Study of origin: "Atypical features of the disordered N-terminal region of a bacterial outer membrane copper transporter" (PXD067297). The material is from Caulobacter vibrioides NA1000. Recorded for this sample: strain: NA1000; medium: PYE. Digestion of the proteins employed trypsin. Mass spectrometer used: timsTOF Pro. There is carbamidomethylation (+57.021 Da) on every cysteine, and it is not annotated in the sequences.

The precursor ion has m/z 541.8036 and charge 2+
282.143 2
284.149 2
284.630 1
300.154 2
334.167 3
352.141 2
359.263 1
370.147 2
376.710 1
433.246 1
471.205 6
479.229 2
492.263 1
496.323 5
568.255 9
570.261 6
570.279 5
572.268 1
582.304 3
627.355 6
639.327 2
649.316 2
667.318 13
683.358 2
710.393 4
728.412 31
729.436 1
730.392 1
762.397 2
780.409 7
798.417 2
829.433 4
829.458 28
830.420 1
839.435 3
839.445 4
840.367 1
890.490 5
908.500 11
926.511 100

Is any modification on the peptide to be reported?
None to report.

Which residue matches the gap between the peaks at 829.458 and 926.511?
The spacing comes out at 97.053. That corresponds to proline (P), residue mass 97.053.

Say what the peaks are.
| m/z | ion |
|---|---|
| 282.143 | internal PTT-H2O |
| 300.154 | internal PTT |
| 359.263 | y3 |
| 471.205 | internal TTMH |
| 496.323 | y4 |
| 568.255 | internal PTTMH |
| 667.318 | internal PTTMHV |
| 710.393 | y6-H2O |
| 728.412 | y6 |
| 829.458 | y7 |
| 908.500 | y8-H2O |
| 926.511 | y8 |

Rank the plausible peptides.
GVPTTMHVLK
Match confidence: confident, 99%

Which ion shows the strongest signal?
The signal at m/z 926.511 corresponds to y8, namely the last 8 residues (PTTMHVLK), charge 1+.

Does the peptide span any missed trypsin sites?
No missed cleavages.